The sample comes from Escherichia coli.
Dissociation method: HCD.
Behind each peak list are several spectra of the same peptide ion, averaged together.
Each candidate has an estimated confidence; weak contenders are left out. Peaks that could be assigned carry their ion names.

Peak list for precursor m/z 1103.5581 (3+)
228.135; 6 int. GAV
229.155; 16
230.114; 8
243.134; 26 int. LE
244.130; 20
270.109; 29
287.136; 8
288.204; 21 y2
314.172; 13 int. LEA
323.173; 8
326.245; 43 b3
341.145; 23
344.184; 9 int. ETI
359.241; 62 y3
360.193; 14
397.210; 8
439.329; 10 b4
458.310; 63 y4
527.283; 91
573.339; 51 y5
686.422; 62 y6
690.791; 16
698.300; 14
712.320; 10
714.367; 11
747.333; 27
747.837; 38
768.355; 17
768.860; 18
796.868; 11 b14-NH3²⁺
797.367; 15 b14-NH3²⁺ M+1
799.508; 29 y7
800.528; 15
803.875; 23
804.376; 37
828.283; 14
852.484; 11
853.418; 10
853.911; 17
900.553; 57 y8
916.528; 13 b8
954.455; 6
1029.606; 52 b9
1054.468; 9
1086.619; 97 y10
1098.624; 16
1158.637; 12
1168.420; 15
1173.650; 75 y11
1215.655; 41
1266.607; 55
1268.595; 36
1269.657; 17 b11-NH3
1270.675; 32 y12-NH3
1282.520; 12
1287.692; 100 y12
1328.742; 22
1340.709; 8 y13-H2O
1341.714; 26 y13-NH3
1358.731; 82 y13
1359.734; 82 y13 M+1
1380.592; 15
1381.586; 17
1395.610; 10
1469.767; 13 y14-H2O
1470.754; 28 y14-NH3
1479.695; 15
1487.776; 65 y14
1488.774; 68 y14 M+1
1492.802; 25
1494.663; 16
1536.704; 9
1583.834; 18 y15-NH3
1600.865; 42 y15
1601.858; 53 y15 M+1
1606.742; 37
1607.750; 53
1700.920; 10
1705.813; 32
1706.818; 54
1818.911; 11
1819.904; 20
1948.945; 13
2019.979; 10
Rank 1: IVILPHQDLC[+57.0215]PD[+79.9663]GAVLEANSGETILDVALR
P(correct): 99%
Monoisotopic mass: 3307.6523 Da | Intensity explained: 56%